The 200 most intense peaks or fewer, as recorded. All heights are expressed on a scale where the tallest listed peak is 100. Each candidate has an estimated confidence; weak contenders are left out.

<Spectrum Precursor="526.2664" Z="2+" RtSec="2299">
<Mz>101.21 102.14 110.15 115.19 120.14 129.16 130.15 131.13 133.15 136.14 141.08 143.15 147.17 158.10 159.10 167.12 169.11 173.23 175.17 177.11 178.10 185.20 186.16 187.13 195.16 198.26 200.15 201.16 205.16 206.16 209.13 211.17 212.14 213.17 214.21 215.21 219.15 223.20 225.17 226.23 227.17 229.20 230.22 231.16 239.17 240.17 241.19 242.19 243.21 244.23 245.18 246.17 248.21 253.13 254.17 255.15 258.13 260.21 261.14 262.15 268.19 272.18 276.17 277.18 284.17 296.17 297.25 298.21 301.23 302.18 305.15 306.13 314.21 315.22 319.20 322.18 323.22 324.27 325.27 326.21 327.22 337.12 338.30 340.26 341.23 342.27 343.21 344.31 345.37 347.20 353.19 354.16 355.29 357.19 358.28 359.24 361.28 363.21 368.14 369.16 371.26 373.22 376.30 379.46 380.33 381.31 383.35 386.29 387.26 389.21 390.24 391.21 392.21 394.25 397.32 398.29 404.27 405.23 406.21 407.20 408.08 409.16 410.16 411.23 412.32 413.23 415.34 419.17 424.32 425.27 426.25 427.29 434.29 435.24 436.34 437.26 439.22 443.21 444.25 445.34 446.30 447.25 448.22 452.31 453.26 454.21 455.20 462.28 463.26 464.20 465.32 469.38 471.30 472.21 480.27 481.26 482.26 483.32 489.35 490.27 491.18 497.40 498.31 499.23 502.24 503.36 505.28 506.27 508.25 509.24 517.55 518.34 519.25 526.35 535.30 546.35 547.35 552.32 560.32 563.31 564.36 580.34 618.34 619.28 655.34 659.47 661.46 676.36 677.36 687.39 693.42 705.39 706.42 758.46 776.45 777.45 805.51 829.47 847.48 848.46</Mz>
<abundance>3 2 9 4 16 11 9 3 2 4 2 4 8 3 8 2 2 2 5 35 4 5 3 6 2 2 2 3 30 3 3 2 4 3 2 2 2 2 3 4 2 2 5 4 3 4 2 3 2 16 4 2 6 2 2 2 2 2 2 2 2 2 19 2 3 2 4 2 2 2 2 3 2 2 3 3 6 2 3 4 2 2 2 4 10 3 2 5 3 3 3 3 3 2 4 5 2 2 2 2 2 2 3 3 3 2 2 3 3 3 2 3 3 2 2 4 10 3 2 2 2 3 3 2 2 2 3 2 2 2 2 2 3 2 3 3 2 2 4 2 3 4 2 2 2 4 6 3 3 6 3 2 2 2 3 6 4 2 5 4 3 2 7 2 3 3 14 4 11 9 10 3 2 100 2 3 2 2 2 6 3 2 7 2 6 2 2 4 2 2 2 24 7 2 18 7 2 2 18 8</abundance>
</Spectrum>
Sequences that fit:
* GFAASLTC[Carbamidomethyl]PK	99%
Mods: carbamidomethylation on C8
Formula: C46H74N12O14S
Cleavages seen: 8 of 9
Precursor neutral mass: 1050.518 Da
Residues whose order the peaks leave open: G1-F2
Explained peaks: a2 (177.11); b2 (205.16); y6 (705.39); b3 (276.17); y8 (847.48); y7 (776.45); y2 (244.23); imm. F (120.14); y4 (505.28); y1-H2O (129.16); y3 (404.27); precursor-H2O^2+ (517.55); y1 (147.17); y8 isotope (848.46); y7 isotope (777.45); y6 isotope (706.42); y5 (618.34); a3 (248.21); b2-H2O (187.13); y2-H2O (226.23); y4 isotope (506.27); y3 isotope (405.23); y3-NH3 (387.26); a4 (319.20); b5 (434.29); b4 (347.20); y8-H2O (829.47); y5 isotope (619.28); y7-H2O (758.46); b3-H2O (258.13); y6-H2O (687.39)

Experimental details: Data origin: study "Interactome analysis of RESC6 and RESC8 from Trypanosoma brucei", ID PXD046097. The sample was obtained from Trypanosoma brucei. Sample conditions: strain: procyclic form 29-13; material: mitochondrial extract; extract: streptavidin pulldown of biotinylated proteins; genotype: RESC6-TurboID, RESC14 RNAi. The sample was digested using trypsin. Acquisition details: instrument Orbitrap Fusion Lumos, fragmentation HCD. The fragment scans are low resolution (about ±0.5 m/z).